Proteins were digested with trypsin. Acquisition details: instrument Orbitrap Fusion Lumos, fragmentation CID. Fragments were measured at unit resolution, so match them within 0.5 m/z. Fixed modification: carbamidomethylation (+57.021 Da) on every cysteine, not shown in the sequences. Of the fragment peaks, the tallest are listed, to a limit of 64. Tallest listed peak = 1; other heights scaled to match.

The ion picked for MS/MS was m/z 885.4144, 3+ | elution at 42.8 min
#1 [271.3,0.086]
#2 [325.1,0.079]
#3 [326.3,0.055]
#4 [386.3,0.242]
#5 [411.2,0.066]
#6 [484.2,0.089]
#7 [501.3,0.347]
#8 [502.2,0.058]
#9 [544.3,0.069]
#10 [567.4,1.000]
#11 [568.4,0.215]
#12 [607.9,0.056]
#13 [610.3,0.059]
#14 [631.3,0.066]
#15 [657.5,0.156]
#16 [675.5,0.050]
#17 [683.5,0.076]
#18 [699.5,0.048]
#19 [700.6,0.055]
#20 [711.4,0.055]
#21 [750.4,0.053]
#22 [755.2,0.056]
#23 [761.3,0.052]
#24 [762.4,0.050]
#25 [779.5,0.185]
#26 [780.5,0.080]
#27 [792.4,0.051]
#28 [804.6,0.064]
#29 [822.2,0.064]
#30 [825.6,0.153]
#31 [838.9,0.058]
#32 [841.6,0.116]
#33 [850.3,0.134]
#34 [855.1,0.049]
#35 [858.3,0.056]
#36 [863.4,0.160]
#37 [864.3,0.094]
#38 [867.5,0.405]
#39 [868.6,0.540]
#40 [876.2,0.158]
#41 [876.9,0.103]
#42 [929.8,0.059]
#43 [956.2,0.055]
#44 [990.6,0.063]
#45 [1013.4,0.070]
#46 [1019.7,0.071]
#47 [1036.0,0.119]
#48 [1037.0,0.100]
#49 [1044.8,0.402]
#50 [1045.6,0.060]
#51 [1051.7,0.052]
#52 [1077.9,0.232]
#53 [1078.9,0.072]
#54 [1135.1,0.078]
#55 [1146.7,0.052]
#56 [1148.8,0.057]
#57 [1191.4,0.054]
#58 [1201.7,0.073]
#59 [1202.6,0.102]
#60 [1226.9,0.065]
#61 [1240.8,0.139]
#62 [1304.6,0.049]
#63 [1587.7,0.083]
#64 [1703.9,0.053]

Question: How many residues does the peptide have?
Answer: It contains 22 residues.

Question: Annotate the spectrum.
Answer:
411.2 y3
567.4 y5
779.5 y7
711.4 y12^2
755.2 y13^2
804.6 y14^2
1077.9 y18^2
1135.1 y19^2
271.3 b2
386.3 b3
501.3 b4
1304.6 b11
1044.8 b17^2
1191.4 b20^2
1019.7 y9-17
484.2 b4-17
1240.8 b21^2 or y21-18^2
502.2 b4 13C
568.4 y5 13C
780.5 y7 13C

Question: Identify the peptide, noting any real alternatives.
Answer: RNDDEWACVSAWQTRPDGVHVR [almost certain, 99%]

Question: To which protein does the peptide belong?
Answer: Succinate dehydrogenase (sdhA, A0A9X5LTU8), residues 611 to 632.

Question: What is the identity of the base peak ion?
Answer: m/z 567.4 is due to y5, that is, the last 5 residues (GVHVR), charge 1+.

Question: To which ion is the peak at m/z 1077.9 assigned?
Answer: Peak m/z 1077.9 -> y18^2: the last 18 residues (EWACVSAWQTRPDGVHVR), charge 2+.